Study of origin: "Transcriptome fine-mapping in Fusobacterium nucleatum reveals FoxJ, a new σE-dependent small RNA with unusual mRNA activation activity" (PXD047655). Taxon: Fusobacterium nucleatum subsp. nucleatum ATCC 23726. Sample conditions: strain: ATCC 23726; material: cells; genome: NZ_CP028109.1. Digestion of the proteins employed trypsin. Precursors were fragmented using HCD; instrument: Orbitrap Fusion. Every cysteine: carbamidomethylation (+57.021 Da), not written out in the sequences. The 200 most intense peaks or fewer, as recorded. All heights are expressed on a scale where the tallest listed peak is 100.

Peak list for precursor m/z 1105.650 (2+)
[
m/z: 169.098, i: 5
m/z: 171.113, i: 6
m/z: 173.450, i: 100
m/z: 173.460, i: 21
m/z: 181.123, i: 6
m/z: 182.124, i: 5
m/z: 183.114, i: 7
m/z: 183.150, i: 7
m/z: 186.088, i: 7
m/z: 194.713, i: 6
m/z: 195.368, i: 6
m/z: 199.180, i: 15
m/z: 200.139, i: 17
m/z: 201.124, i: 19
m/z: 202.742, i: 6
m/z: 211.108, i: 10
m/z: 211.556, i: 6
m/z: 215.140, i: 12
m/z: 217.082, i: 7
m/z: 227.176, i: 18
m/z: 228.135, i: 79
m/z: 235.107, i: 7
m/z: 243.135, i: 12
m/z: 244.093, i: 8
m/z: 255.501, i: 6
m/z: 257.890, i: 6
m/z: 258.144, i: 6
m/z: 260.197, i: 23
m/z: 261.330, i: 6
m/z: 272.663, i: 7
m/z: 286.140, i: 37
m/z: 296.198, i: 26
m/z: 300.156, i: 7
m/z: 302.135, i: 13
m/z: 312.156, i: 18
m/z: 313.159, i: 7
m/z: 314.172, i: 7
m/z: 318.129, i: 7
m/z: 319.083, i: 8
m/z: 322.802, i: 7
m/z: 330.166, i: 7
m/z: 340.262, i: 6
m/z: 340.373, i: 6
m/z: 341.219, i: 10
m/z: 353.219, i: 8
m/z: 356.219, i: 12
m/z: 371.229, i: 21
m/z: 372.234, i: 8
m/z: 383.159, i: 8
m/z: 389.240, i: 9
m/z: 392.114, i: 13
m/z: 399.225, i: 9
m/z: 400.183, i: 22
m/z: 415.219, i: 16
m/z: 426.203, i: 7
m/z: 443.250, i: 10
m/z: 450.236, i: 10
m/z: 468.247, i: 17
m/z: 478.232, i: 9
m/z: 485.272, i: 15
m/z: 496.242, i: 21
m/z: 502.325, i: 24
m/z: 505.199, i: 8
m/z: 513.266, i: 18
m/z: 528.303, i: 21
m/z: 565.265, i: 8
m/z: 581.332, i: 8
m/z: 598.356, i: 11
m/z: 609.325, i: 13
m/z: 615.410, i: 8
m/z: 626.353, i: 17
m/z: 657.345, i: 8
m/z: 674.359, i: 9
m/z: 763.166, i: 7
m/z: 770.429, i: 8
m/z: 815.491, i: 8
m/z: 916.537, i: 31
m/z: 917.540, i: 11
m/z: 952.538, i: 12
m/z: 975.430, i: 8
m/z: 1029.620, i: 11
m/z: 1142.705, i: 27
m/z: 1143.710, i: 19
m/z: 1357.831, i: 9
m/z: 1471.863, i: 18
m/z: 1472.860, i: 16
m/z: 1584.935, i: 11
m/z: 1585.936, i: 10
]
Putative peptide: INLDGLLDTILITAEILELK
Confidence in the match: confident
Close rivals: none close
PTMs: none
Calculated mass: 2209.2821 Da
Intensity explained: 51%
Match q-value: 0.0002
From protein: Translation initiation factor IF-2 (infB, Q8R5Z1)
Taxon: Fusobacterium nucleatum
Order not fixed by the main ion series: I1-N2, D4-G5, D8-I10, A14-E15, L19-K20
What each peak is:
  260.20 y2
  389.24 y3
  502.33 y4
  615.41 y5
  815.49 y7
  916.54 y8
  1029.62 y9
  1142.71 y10
  1471.86 y13
  228.14 b2
  341.22 b3
  513.27 b5
  626.35 b6
  371.23 y3-18
  211.11 b2-17
  496.24 b5-17
  609.33 b6-17
  200.14 a2
  485.27 a5
  598.36 a6
  286.14 int LDG
  302.14 int TAE
  312.16 int LDT-18
  314.17 int AEI
  330.17 int LDT
  340.26 int ILI
  356.22 int EIL
  399.23 int LDGL
  400.18 int NLDG
  415.22 int ITAE
  443.25 int LLDT
  313.16 int LDT-18 M+1
  372.23 y3-18 M+1
  917.54 y8 M+1
  1143.71 y10 M+1
  1472.86 y13 M+1